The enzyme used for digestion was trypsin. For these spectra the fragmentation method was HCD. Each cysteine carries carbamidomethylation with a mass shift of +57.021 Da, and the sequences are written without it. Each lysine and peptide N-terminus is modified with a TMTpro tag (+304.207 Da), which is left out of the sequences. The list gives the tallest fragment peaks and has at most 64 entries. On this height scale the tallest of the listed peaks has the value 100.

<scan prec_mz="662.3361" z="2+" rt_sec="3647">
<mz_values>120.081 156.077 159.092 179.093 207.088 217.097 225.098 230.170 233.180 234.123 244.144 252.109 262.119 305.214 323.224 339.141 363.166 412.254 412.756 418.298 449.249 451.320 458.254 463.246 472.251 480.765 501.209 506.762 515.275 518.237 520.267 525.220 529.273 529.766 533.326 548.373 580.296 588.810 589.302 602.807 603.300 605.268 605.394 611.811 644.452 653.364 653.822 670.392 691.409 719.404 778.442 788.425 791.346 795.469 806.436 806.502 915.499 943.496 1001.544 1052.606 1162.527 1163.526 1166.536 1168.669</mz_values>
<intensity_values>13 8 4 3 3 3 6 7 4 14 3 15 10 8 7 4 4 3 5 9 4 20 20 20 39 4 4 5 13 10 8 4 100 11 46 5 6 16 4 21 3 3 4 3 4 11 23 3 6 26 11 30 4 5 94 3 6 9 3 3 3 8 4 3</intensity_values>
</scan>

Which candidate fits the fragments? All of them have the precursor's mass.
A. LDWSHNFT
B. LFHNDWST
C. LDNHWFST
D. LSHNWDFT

Answer: A
Totals of matched b and y ions: 11 for A, 2 for B, 4 for C and 3 for D.

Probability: 99%
Interpreted peaks: 120.081 immonium F; 159.092 immonium W; 207.088 internal SH-H2O; 225.098 internal SH; 234.123 internal NF-CO; 252.109 internal HN; 262.119 internal NF; 305.214 tag ion; 339.141 internal SHN; 363.166 y3-H2O; 418.298 b1; 463.246 b5-H2O++; 472.251 b5++; 501.209 y4-NH3; 518.237 y4; 520.267 b6-H2O++; 525.220 internal WSHN; 529.273 b6++; 533.326 b2; 602.807 b7++; 605.268 y5; 653.822 p-NH3++; 691.409 a3; 719.404 b3; 778.442 a4; 788.425 b4-H2O; 791.346 y6; 806.436 b4; 915.499 a5; 943.496 b5